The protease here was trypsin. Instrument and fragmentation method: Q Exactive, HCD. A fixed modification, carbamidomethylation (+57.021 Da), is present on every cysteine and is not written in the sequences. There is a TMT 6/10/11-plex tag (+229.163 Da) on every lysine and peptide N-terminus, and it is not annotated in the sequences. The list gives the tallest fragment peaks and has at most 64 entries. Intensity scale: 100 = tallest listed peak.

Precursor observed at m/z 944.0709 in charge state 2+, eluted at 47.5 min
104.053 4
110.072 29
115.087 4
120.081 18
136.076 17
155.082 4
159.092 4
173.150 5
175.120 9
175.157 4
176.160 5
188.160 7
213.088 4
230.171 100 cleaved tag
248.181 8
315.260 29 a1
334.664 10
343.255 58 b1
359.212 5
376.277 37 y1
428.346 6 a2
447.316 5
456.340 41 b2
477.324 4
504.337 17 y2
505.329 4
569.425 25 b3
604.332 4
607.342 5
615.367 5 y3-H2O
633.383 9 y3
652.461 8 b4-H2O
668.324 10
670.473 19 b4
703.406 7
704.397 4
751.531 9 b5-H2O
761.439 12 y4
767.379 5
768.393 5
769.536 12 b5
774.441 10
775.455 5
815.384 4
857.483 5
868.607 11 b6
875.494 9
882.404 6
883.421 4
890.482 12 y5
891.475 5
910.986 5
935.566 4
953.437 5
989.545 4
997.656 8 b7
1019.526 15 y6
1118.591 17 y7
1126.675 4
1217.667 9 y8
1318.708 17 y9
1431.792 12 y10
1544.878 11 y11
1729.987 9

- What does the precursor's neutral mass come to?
  The value is 1886.127 Da, the product of (m/z − 1.00728) and 2.

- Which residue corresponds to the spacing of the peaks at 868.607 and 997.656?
  The match is glutamate (E): gap 129.049, residue mass 129.043.

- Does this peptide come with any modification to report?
  No, none to report.

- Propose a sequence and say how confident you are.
  IIITVVEEQEQK
Conf.: near certain

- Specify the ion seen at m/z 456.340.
  m/z 456.340 is b2: the first 2 residues (II), charge 1+.

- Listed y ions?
  y1, y2, y3, y4, y5, y6, y7, y8, y9, y10 and y11.